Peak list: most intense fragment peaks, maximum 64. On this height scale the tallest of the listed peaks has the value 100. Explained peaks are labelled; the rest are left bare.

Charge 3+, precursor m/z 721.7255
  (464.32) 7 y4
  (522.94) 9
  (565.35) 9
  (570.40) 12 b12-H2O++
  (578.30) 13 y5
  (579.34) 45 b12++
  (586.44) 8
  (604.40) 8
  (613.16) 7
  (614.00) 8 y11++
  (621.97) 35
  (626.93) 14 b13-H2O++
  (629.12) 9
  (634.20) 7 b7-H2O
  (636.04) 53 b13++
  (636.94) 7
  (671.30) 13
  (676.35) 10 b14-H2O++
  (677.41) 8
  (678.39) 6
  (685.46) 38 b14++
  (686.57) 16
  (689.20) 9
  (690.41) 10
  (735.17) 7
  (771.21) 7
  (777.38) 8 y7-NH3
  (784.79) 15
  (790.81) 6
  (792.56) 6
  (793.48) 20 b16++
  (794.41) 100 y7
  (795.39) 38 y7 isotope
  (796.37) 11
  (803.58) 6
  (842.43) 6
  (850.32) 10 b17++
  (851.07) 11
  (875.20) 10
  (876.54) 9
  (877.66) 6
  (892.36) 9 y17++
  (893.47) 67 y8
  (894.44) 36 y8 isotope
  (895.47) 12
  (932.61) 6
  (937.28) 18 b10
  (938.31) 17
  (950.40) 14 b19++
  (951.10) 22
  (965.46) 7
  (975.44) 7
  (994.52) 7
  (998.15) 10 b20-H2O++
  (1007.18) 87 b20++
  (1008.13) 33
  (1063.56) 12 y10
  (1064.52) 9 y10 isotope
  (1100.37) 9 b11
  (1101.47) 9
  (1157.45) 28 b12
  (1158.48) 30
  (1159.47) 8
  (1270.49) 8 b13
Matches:
* VGSHITGGDIYGIVSENSLIK(+4.03): very strong, 99%
Modified residues: a SILAC label on K21; Theoretical neutral mass: 2162.1521 Da; Precursor mass error: +1.2 ppm; Matched intensity: 63%; Cleavages seen: 10 of 20; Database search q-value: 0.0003; From protein: V-type proton ATPase catalytic subunit A (ATP6V1A, P38606); Measured neutral mass: 2162.155 Da

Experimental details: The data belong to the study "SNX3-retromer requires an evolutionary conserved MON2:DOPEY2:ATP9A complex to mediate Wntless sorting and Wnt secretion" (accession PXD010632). The sample under study is from Homo sapiens. Digestion protease: trypsin. Spectra were recorded on LTQ Orbitrap Velos using CID fragmentation. The fragment scans are low resolution (about ±0.5 m/z).